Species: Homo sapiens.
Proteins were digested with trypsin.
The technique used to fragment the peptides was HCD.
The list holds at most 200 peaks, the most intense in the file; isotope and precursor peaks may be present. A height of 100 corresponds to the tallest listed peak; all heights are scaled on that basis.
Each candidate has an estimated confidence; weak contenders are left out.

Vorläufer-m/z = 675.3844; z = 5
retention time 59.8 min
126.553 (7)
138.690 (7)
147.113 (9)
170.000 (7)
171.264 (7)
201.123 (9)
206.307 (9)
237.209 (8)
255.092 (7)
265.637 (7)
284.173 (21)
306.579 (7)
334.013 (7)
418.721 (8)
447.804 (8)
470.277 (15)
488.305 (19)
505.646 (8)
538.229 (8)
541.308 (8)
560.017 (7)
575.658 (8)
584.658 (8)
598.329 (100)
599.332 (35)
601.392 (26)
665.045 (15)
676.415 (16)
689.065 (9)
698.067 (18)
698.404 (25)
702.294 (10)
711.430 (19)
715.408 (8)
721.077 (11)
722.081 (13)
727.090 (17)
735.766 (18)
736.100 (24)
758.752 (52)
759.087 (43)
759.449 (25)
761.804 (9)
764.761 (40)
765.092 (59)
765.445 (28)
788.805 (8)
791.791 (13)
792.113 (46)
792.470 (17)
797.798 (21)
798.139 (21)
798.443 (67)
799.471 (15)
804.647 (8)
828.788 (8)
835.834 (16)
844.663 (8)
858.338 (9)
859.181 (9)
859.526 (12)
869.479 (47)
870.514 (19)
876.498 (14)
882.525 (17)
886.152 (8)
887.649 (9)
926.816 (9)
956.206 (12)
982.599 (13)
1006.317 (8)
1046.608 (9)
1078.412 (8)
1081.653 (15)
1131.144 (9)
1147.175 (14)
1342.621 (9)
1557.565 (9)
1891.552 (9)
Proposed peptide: RAFIITGQTYTRKVDIEVLSVLASLGASVHK [good, 90%]
Modified residues: none; Error: -2.2 ppm; Bond coverage: 16 of 30; Protein: Adenylosuccinate lyase (ADSL, P30566); Measured neutral mass: 3371.886 Da; Order taken from the database: R1-I4, T6-G7, Q8-E17, S28-V29
Ion assignments:
  147.113 y1
  284.173 y2
  470.277 y4
  541.308 y5
  598.329 y6
  711.430 y7
  798.443 y8
  869.479 y9
  1081.653 y11
  488.305 b4
  601.392 b5
  759.449 b7
  665.045 b17+++
  698.067 b18+++
  735.766 b19+++
  764.761 b20+++
  797.798 b21+++
  599.332 y6 isotope
  698.404 b18+++ isotope
  736.100 b19+++ isotope
  765.092 b20+++ isotope
  798.139 b21+++ isotope